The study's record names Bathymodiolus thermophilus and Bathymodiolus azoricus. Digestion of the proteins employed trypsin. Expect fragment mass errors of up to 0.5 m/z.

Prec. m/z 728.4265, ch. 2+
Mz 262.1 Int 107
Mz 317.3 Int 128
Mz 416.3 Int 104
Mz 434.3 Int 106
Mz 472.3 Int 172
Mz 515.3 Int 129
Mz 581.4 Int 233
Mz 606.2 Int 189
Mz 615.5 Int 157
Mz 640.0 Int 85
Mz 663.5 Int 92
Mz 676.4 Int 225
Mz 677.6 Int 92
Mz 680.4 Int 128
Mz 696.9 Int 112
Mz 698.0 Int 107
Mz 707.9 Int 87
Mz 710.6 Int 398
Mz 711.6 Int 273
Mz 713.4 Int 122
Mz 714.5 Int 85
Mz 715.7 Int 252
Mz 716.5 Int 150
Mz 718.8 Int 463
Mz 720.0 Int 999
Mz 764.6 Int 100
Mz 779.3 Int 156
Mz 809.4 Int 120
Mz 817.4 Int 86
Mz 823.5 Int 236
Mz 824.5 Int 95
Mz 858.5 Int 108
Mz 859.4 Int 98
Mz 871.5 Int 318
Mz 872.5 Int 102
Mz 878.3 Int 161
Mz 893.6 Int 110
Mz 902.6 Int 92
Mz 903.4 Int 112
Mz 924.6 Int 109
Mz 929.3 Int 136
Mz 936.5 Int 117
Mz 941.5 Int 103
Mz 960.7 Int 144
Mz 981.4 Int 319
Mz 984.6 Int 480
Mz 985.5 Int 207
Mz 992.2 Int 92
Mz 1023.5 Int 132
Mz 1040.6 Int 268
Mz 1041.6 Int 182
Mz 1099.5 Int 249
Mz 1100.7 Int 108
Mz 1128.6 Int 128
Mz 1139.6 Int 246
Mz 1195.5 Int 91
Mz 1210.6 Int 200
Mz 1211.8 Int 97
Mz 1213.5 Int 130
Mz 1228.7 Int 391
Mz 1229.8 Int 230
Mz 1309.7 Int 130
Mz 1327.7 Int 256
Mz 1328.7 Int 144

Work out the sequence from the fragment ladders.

The precursor at m/z 728.4265, charge 2+, has a neutral mass of 1454.838 Da.

y ions: C-terminus first, starting mass water plus a proton (19.018):
y? 317.3: +298.3 = a stretch that the mass alone does not identify
y? 416.3: +99.0 = V
y? 515.3: +99.0 = V
y? 871.5: +356.2 = a stretch that the mass alone does not identify
y? 984.6: +113.1 = L/I
y? 1228.7: +244.1 = possibly D + E, or F + P, or L/I + M, or M(+15.99) + P
y? 1327.7: +99.0 = V
What is left from the last y ion to MH+: 128.1 = K/Q

b ions in order from the N-terminus, measured from a proton (1.007):
b? 472.3: +471.3 = a stretch that the mass alone does not identify
b? 941.5: +469.2 = a stretch that the mass alone does not identify
b? 1040.6: +99.1 = V
b? 1139.6: +99.0 = V
b? 1210.6: +71.0 = A
b? 1309.7: +99.1 = V
End of the b ladder to MH+ - H2O: 128.1 = K/Q

Combined: (K/Q)V(244.1 Da)L(356.2 Da)VVAV(K/Q). These steps give only the mass of each gap. L is written for L/I.

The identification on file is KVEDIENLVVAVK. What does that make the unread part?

244.1: ED, 244.070 by calculation
356.2: ENL, 356.170 by calculation
Peptide mass: 1454.834 Da (calculated).

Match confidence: 99%
Peak assignments: 317.3: y3, 416.3: y4, 515.3: y5, 871.5: y8, 984.6: y9, 1228.7: y11, 1327.7: y12, 472.3: b4, 941.5: b8, 1040.6: b9, 1139.6: b10, 1210.6: b11, 1309.7: b12, 1023.5: b9-NH3, 872.5: y8+i, 985.5: y9+i, 1041.6: b9+i, 1211.8: b11+i, 1229.8: y11+i, 1328.7: y12+i